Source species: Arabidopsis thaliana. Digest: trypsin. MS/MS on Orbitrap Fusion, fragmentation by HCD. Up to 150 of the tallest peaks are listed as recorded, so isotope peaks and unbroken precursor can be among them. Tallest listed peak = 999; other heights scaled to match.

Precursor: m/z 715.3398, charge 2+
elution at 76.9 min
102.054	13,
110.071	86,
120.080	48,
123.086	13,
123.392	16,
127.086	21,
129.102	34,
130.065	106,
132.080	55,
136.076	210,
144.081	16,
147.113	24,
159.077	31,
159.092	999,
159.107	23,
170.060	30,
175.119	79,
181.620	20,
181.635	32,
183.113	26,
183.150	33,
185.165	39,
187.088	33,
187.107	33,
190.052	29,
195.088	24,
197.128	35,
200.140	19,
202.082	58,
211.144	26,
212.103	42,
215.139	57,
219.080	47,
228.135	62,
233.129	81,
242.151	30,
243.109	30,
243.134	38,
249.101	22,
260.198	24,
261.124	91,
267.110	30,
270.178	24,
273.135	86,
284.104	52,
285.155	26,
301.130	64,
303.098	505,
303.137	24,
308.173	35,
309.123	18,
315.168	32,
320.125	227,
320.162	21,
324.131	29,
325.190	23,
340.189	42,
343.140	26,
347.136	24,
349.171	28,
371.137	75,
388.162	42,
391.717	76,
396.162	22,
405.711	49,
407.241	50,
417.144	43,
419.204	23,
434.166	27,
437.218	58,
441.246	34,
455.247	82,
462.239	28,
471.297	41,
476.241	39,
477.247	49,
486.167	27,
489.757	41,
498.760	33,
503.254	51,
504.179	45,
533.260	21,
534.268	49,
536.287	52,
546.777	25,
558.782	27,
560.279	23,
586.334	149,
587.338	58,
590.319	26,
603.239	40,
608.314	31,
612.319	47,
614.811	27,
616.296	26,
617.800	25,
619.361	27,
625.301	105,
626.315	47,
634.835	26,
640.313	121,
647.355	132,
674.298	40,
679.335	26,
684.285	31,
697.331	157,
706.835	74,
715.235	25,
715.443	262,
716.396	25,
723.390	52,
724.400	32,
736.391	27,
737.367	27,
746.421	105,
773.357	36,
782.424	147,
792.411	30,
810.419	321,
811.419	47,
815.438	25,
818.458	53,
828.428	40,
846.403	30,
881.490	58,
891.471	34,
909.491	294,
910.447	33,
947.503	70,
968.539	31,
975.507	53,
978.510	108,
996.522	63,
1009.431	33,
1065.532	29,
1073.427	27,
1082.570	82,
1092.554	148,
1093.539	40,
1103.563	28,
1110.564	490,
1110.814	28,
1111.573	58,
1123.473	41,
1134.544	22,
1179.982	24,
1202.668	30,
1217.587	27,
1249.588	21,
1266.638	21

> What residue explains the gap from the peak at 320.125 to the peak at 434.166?
Taking the difference yields 114.041, in agreement with asparagine (N), residue mass 114.043.

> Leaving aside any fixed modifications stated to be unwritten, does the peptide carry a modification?
No modifications to list.

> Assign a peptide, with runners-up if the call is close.
YPIEHGIVSNWD
Reliability: 99%

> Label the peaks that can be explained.
ion	m/z
Imm-W	159.092
b10+	1110.564
b7+	810.419
b8+	909.491
y2+	320.125
Imm-Y	136.076
b6+	697.331
b10-H2O+	1092.554
a7+	782.424
int PIEHGI	647.355
b5+	640.313
b9-H2O+	978.510
y11-NH3++	625.301
b2+	261.124
int NW-CO	273.135
Imm-H	110.071
b8++	455.247
a10+	1082.570
a2+	233.129
parent-NH3++	706.835
int NW	301.130
b9+	996.522
a8+	881.490
b10+ isotope	1111.573
int IEHG	437.218
int SN	202.082
int IE-CO	215.139
b4+	503.254
int HGIV	407.241
int PIEH	477.247
int PIEHG	534.268
b7++	405.711
b7+ isotope	811.419
a5+	612.319
y4-NH3+	504.179
y3-NH3+	417.144
int PIE	340.189
int SNW	388.162
b9-H2O++	489.757
y5-NH3+	603.239
b10-NH3+	1093.539
int IE	243.134
y7-NH3+	773.357
int HGI	308.173
b8-H2O+	891.471
int PI-CO	183.150
int VS	187.107
b9++	498.760
int EH	267.110
b7-H2O+	792.411
int EHG	324.131
b6++	349.171
y3+	434.166
int PI	211.144
b10-H2O++	546.777
int HG	195.088
int EH-H2O	249.101
y11-NH3+	1249.588

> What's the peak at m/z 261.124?
The annotation at m/z 261.124 is b2+, which stands for the first 2 residues (YP), charge 1+.

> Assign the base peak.
m/z 159.092 is labelled Imm-W, which refers to the immonium ion of tryptophan.

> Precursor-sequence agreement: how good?
A theoretical m/z of 715.3410 puts the error at -1.6 ppm.

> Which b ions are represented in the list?
b2, b4, b5, b6, b7, b8, b9 and b10.